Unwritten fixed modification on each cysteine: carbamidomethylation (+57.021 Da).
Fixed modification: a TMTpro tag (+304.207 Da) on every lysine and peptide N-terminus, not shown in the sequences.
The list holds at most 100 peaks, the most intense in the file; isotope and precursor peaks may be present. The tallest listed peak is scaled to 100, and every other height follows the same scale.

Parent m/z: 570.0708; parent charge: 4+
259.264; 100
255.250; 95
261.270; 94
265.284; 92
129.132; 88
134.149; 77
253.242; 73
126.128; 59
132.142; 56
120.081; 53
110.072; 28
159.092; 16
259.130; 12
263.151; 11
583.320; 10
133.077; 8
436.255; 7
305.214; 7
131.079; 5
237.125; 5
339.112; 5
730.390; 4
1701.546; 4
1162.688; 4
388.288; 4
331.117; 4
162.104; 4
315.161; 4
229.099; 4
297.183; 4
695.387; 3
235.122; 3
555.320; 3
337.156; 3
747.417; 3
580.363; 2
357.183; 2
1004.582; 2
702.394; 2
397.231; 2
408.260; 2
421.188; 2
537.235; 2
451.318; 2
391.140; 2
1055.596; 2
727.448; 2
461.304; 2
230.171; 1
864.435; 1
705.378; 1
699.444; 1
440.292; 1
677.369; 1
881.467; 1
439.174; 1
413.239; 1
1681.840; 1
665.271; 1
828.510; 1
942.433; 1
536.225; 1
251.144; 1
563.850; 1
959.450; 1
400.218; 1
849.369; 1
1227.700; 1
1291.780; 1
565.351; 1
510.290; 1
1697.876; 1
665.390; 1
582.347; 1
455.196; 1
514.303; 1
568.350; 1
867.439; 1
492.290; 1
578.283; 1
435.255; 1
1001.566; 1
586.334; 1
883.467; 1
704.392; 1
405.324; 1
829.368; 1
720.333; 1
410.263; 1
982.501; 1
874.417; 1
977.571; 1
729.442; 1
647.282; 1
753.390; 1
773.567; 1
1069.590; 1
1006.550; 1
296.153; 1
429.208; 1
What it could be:
- MFFKPHWDEK (prob. 0.99)
Calculated mass: 2276.2598 Da
Intensity explained: 42%
Backbone bonds with an ion: 8 of 9
Measured neutral mass: 2276.254 Da
Order not shown by the fragments: P5-H6
Fragment matches: 110.072 = Imm-H | 120.081 = Imm-F | 126.128 = tag reporter | 129.132 = tag reporter | 132.142 = tag reporter | 134.149 = tag reporter | 159.092 = Imm-W | 305.214 = tag ion | 408.260 = a1 | 436.255 = b1 | 439.174 = internal-HWD | 451.318 = y1 | 536.225 = internal-PHWD | 555.320 = a2 | 580.363 = y2 | 583.320 = b2 | 677.369 = y3-H2O | 695.387 = y3 | 702.394 = a3 | 727.448 = internal-FFK | 730.390 = b3 | 864.435 = y4-NH3 | 881.467 = y4 | 1162.688 = b4

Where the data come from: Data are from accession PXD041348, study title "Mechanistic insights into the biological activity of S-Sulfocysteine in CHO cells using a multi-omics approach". The sample comes from Cricetulus griseus. Protease used: trypsin. The mass spectrometer used for acquisition was timsTOF Pro.